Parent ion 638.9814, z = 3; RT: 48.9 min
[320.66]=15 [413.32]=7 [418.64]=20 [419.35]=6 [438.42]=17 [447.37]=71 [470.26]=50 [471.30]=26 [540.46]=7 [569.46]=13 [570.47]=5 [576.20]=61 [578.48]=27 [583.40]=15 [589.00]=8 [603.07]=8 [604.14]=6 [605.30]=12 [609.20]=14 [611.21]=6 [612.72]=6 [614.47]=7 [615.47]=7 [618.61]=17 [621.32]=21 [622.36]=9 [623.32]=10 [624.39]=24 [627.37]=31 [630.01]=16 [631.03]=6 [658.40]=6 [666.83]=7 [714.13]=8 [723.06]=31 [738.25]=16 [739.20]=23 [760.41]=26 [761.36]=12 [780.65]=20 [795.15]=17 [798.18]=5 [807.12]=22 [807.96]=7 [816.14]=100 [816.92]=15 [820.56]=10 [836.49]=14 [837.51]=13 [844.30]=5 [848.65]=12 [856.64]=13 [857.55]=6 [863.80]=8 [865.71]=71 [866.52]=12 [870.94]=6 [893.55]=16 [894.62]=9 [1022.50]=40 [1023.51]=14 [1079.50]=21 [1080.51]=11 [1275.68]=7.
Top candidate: (cam)-KVADSSDFDGPVGIGHTR (uncertain, 50%); else K(cam)VADSSDFDGPVGIGHTR (uncertain, 40%)
Organism: Staphylococcus aureus
Assigned peaks (best match): y3 413.32, y9-H2O(2+) 438.42, y9(2+) 447.37, y4 470.26, y11-H2O(2+) 569.46, y11(2+) 578.48, y5 583.40, b11(2+) 589.00, y6-NH3 623.32, b6-H2O 627.37, b13(2+) 666.83, y14(2+) 723.06, b7 760.41, b7 M+1 761.36, y15(2+) 780.65, y16(2+) 816.14, b16(2+) 820.56, y8 836.49, y17-H2O(2+) 856.64, y17(2+) 865.71, b17(2+) 870.94, y9 893.55, y9 M+1 894.62, b9 1022.50, b9 M+1 1023.51, b10 1079.50, b10 M+1 1080.51, b12 1275.68

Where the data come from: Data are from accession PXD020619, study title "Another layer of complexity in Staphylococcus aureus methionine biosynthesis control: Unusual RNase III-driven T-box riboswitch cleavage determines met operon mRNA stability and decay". The sample was taken from Staphylococcus aureus subsp. aureus str. Newman. Sample details: strain: Newman; material: cells; medium: chemically defined medium without methionine; treatment: methionine addition after methionine deprivation; dose: 10 mM methionine; time: 240 min after methionine addition; method: Orbitrap Elite, label-free. The enzyme used for digestion was trypsin. Method used for fragmentation: CID. MS2 resolution: low (0.5 m/z tolerance).